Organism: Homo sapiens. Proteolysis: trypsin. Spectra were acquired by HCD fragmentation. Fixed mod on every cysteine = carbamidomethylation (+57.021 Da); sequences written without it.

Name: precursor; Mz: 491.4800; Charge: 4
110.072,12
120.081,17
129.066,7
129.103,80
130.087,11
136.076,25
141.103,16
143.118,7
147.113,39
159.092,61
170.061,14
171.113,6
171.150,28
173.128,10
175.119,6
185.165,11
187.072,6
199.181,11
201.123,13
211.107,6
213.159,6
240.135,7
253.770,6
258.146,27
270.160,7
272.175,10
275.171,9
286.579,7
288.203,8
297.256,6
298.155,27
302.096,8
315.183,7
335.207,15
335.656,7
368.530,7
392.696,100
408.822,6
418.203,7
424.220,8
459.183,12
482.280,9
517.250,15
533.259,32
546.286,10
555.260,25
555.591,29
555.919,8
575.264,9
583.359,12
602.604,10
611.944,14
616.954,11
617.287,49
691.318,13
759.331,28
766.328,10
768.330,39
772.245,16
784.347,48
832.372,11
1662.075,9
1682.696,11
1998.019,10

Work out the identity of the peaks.
y1: 147.113
y2: 275.171
y4: 533.259
y6(2+): 424.220
y8(2+): 517.250
y12(2+): 768.330
y13(2+): 832.372
y13(3+): 555.260
y14(3+): 617.287
y1-H2O: 129.103
y1-NH3: 130.087
y2-NH3: 258.146
y12-H2O(2+): 759.331
a2: 272.175
immonium W: 159.092
y13(3+)+i: 555.591

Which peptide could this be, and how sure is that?
LWKEEEDGQ(+0.98)WKEEQK [90%]

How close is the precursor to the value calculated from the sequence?
A theoretical m/z of 491.4824 puts the error at -5.0 ppm.

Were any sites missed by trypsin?
2 (after K3 and K11).